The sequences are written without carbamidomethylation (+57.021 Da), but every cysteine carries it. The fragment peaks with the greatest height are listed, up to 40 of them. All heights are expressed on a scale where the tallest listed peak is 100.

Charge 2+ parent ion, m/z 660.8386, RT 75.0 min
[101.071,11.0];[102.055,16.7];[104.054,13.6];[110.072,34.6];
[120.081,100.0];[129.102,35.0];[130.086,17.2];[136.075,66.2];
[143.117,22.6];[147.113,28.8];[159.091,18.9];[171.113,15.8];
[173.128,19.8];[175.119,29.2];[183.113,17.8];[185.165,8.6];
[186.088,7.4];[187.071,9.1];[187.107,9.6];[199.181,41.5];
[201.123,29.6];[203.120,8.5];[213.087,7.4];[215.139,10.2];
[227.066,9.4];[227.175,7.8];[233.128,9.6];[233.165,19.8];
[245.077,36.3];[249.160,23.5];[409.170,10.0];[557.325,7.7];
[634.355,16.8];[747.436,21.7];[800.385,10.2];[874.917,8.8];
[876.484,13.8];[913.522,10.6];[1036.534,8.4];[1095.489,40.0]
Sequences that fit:
1) EDVTEIIM(ox)NIK	50%
2) EDVTEIIM(ox)NLK	50%
The sequence fits with Ile and with Leu.
Measured neutral mass: 1319.663 Da
Peak assignments (top candidate):
| m/z | ion |
|---|---|
| 102.055 | a1 |
| 104.054 | M immonium |
| 129.102 | y1-H2O |
| 130.086 | y1-NH3 |
| 147.113 | y1 |
| 227.066 | b2-H2O |
| 245.077 | b2 |
| 634.355 | y5 |
| 747.436 | y6 |
| 876.484 | y7 |

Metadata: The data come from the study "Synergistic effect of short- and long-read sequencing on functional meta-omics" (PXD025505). Sample conditions: organism: human gut metagenome; material: feces; clinical group: healthy; extract: protein fraction from sequential DNA/RNA/protein extraction, in-gel tryptic digest. For digestion, trypsin was used. Tandem mass spectra were obtained on Q Exactive HF.